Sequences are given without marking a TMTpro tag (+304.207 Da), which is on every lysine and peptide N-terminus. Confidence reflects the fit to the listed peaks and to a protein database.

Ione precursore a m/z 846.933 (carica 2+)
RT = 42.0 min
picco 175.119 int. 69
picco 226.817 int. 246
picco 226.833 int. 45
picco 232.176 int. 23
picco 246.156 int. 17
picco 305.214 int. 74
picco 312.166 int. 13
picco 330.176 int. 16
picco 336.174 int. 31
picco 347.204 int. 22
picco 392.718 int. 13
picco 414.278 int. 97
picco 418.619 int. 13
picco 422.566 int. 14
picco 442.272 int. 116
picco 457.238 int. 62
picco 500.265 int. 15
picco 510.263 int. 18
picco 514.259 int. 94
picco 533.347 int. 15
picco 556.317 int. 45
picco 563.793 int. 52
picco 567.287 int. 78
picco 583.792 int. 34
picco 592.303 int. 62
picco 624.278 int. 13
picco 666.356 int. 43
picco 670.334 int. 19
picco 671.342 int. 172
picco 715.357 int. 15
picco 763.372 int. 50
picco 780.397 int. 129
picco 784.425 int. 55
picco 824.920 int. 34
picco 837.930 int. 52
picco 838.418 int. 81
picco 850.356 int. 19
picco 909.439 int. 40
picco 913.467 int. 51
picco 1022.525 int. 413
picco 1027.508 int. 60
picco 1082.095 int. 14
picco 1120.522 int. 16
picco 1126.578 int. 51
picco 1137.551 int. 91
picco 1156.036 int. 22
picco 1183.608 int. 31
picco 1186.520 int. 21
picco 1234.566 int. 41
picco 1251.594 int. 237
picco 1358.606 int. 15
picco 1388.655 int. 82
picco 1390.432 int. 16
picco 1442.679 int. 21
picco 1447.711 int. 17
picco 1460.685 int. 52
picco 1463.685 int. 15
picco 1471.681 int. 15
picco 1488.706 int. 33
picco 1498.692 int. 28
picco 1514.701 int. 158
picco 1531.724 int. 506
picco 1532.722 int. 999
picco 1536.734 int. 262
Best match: HNDLENVGYTAR
Confidence in the match: high
Modified residues: only the fixed ones; Theoretical neutral mass: 1691.8552 Da; Matched intensity: 46%; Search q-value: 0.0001; Measured neutral mass: 1691.851 Da; Order taken from the database: none
Ions assigned: [(1022.525, "y9"), (1251.594, "y11"), (671.342, "b3"), (780.397, "y7"), (442.272, "b1"), (414.278, "a1"), (514.259, "b6^2+"), (1137.551, "y10"), (838.418, "precursor-NH3^2+"), (567.287, "y5"), (305.214, "tag ion"), (175.119, "y1"), (592.303, "b8^2+"), (1027.508, "b6"), (784.425, "b4"), (837.930, "precursor-H2O^2+"), (563.793, "b7^2+"), (1126.578, "b7"), (913.467, "b5"), (763.372, "y7-NH3"), (556.317, "b2"), (666.356, "y6"), (1234.566, "y11-NH3"), (909.439, "y8"), (583.792, "b8-NH3^2+"), (1183.608, "b8"), (347.204, "y3"), (510.263, "y4"), (246.156, "y2"), (1447.711, "b10"), (330.176, "y3-NH3"), (1120.522, "y10-NH3"), (715.357, "b10-H2O^2+")]

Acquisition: The proteins were cleaved with trypsin. The peptides were measured on Orbitrap Fusion Lumos.